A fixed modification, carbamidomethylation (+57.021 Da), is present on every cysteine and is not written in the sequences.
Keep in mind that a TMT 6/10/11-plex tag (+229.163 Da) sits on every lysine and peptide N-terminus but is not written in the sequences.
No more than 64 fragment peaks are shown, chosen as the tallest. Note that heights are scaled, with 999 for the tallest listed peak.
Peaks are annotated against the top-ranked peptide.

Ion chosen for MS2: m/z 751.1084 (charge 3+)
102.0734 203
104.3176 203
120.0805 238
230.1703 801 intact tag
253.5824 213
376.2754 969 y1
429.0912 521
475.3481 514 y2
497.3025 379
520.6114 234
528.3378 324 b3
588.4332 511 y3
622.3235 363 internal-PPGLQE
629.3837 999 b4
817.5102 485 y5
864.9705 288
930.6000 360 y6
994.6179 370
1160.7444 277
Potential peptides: {"QAVTPPGLQEAINDLVK": 0.90}
Formula: C95[13C]8H173N23[15N]2O30
Theoretical neutral mass: 2250.2989 Da
Precursor mass error: +2.0 ppm
Matched intensity: 65%
Source protein: Phosphoacetylglucosamine mutase (Pgm3, A6I1U8)
Order not fixed by the main ion series: Q1-V3, P5-A11, N13-D14

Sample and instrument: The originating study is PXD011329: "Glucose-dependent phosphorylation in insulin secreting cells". The sample was prepared from Rattus norvegicus. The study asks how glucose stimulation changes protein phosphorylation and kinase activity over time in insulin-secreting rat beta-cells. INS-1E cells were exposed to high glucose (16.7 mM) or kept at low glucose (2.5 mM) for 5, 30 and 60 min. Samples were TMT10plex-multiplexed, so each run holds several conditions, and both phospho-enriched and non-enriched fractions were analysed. Recorded for this sample: strain: INS-1E; material: cell lysate; medium: Krebs-Ringer bicarbonate HEPES buffer; multiplexed conditions: high glucose 16.7 mM and low glucose 2.5 mM at 5, 30 and 60 min. Digestion protease: trypsin. Spectra were acquired on LTQ Orbitrap Elite.